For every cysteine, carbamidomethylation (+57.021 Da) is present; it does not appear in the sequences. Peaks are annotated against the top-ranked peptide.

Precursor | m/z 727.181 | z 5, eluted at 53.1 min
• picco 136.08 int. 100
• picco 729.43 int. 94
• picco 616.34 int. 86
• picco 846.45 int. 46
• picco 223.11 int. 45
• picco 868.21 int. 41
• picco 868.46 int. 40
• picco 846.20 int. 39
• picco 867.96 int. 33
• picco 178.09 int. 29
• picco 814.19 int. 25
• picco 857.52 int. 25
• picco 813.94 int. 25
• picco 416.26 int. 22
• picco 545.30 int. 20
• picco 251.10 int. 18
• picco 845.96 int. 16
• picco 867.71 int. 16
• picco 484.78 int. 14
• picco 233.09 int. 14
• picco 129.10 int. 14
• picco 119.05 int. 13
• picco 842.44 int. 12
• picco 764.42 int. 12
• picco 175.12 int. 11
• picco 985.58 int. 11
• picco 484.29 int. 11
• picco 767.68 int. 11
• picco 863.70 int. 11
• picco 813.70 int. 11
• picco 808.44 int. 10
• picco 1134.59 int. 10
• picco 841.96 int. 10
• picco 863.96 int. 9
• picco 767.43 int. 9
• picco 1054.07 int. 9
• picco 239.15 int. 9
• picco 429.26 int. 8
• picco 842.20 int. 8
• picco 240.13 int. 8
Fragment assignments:
175.12: y1 +R
416.26: y3 +LQ
545.30: y4 +E
616.34: y5 +A
729.43: y6 +I
857.52: y7 +K
429.26: y7^2+
985.58: y8 +Q
1054.07: y17^2+
764.42: y19^3+ +AI
251.10: b2 +YS
484.29: y8-18^2+
484.78: y8-17^2+
233.09: b2-18
223.11: a2
136.08: Imm-Y
Top candidate: YSEGEIRFNLMAIVSDRKMIYEQKIAELQR picked at isotope +1
Match confidence: 0.85
Next best: none close
Modifications: none | Elemental formula: C160H260N44O48S2 | Calculated mass: 3629.8698 Da | Matched intensity: 53% | Protein's organism: Homo sapiens | Precursor neutral mass: 3630.869 Da (M+1 peak) | Order taken from the database: Y1-S2, E3-M11, A12-I13, V14-E22, L28-Q29

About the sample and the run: The sample derives from Homo sapiens. enzyme=trypsin. Fragmentation: HCD.